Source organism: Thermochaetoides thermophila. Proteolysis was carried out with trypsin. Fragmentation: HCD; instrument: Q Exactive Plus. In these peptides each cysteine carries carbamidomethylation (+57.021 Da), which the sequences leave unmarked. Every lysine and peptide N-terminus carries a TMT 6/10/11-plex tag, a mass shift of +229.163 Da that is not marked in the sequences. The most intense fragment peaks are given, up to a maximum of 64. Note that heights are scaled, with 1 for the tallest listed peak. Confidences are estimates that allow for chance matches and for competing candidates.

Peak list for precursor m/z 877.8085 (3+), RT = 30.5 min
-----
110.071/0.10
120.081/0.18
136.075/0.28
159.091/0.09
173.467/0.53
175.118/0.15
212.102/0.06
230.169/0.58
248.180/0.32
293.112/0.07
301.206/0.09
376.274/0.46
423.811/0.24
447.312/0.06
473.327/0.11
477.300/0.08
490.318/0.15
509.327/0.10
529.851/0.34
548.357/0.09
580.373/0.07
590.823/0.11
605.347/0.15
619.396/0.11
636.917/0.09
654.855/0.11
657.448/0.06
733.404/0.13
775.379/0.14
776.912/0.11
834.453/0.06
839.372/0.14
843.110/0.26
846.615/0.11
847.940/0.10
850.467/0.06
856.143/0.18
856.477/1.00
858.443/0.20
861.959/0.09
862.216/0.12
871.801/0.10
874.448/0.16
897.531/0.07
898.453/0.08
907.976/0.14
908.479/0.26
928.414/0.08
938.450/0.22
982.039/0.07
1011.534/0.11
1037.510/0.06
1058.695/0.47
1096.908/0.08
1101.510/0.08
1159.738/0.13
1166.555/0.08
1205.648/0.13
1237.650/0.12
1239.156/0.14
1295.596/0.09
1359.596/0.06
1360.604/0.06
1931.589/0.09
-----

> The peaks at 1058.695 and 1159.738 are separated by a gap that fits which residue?
The spacing comes out at 101.043. That corresponds to threonine (T), residue mass 101.048.

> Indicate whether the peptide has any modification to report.
Yes, specifically oxidation on M2.

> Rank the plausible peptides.
1. AM(ox)FEDVYEELTPDLKK	99%

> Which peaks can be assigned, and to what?
F immonium	120.08
Y immonium	136.08
whole tag	230.17
b1	301.21
y1	376.27
y3++	423.81
y5++	529.85
y6++	580.37
y7++	636.92
b5-CH4SO	775.38
b5	839.37
y3	846.62
precursor-CH4SO+++	856.48
precursor-H2O+++	871.80
b6-CH4SO	874.45
b6	938.45
b7-CH4SO	1037.51
y5	1058.70
b7	1101.51
y6	1159.74
b8-CH4SO	1166.56
b9-CH4SO	1295.60
b9	1359.60
b9 13C	1360.60